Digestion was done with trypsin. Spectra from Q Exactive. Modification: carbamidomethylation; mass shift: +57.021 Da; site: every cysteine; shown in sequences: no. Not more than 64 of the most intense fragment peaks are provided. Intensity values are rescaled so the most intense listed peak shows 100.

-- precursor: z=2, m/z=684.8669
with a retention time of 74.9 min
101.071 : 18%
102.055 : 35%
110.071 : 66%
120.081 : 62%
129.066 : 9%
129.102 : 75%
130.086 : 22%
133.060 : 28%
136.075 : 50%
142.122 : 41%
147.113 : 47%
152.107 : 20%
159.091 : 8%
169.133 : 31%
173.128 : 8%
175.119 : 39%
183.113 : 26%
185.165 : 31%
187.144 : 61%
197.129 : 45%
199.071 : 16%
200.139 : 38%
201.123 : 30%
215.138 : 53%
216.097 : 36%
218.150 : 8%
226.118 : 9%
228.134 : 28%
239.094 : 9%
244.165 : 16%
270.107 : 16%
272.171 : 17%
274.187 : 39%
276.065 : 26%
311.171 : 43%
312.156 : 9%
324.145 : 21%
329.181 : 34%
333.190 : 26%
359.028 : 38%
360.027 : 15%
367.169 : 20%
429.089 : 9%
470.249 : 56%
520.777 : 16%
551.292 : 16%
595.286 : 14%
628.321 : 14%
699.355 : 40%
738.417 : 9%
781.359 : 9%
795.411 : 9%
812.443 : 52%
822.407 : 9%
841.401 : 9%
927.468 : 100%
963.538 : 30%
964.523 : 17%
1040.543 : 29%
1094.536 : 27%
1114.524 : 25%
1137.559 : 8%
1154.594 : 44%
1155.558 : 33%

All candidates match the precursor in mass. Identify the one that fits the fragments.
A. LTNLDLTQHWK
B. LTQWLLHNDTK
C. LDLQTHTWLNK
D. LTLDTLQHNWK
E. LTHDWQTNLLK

A fits best. b and y ions matched to peaks: 12 for A, 4 for B, 2 for C, 5 for D and 5 for E.

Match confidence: almost certain
Assigned peaks: 147.113 is y1, 333.190 is y2, 470.249 is y3, 699.355 is y5, 812.443 is y6, 927.468 is y7, 1040.543 is y8, 520.777 is y8++, 1154.594 is y9, 628.321 is y10++, 215.138 is b2, 329.181 is b3, 129.102 is y1-H2O, 130.086 is y1-NH3, 795.411 is y6-NH3, 1137.559 is y9-NH3, 197.129 is b2-H2O, 311.171 is b3-H2O, 312.156 is b3-NH3, 187.144 is a2, 200.139 is internal-NL-CO, 216.097 is internal-TN, 228.134 is internal-NL, 324.145 is internal-HW, 367.169 is internal-TQH, 101.071 is immonium Q, 110.071 is immonium H, 159.091 is immonium W